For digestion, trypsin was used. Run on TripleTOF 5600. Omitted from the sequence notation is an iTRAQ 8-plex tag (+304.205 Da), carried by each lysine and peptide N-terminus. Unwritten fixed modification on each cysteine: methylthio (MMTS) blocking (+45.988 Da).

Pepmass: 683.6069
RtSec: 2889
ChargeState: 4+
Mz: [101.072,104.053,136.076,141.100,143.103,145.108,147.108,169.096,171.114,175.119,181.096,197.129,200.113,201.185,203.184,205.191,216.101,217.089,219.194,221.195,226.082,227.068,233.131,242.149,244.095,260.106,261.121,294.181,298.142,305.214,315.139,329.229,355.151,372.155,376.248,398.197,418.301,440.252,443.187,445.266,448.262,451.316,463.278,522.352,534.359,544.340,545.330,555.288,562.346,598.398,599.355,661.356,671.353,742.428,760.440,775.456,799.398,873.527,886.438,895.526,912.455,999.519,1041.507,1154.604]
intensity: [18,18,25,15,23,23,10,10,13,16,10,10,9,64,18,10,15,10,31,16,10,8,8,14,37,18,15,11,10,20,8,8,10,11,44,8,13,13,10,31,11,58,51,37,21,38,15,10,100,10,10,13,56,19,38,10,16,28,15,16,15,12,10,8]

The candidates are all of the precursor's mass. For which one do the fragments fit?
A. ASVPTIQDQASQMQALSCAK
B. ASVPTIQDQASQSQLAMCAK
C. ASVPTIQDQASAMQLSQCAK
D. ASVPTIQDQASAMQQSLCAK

C
Per candidate, the matched b and y ions number 8 for A, 8 for B, 11 for C and 9 for D.

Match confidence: 0.99
Fragment annotation: 451.316 = y1 +K; 522.352 = y2 +A; 671.353 = y3 +C; 799.398 = y4 +Q; 886.438 = y5 +S; 999.519 = y6 +L; 376.248 = b1 +A; 463.278 = b2 +S; 562.346 = b3 +V; 760.440 = b5 +PT; 873.527 = b6 +I; 555.288 = y7-H2O^2+; 445.266 = b2-H2O; 544.340 = b3-H2O; 742.428 = b5-H2O; 197.129 = internal-VP; 242.149 = internal-IQ; 260.106 = internal-MQ; 443.187 = internal-QDQA; 104.053 = Imm-M